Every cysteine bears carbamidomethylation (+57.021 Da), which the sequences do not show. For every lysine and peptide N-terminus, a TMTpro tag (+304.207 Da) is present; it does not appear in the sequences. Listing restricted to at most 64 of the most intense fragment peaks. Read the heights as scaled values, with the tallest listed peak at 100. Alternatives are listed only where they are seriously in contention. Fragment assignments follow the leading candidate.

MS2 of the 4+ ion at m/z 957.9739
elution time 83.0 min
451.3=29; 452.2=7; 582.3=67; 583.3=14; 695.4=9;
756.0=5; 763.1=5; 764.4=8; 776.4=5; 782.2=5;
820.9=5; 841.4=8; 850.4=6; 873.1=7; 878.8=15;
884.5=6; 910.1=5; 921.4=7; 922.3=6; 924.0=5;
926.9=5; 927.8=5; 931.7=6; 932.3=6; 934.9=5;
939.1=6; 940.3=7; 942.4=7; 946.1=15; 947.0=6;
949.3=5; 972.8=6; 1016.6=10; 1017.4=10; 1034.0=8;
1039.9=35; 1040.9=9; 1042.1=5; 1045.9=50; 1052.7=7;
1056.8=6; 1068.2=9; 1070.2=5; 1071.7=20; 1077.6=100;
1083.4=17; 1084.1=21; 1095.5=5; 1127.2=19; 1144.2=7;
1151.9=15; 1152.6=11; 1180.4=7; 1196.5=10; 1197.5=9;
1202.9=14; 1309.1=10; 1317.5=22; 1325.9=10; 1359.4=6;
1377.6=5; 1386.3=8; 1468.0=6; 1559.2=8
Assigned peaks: 451.3 y1, 582.3 y2, 695.4 y3, 782.2 y4, 1317.5 y21++, 878.8 y21+++, 921.4 b5, 1196.5 b7, 1151.9 y18++ or b18++, 1559.2 b25-NH3++ or b25-H2O++, 452.2 y1 isotope, 583.3 y2 isotope, 1197.5 b7 isotope
Shortlist:
1) CP[Oxidation]ETLFQPSFIGM[Oxidation]ESAGIHETTYNSIMK 20%
2) CP[Oxidation]ETLFQP[Oxidation]SFIGMESAGIHETTYNSIMK 5%
Same sequence; the site is what is uncertain.

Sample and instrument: The sample was obtained from Homo sapiens. Cleavage enzyme: trypsin. MS instrument: Orbitrap Fusion Lumos | fragmentation: CID. Fragment masses are of low resolution, good to about 0.5 m/z.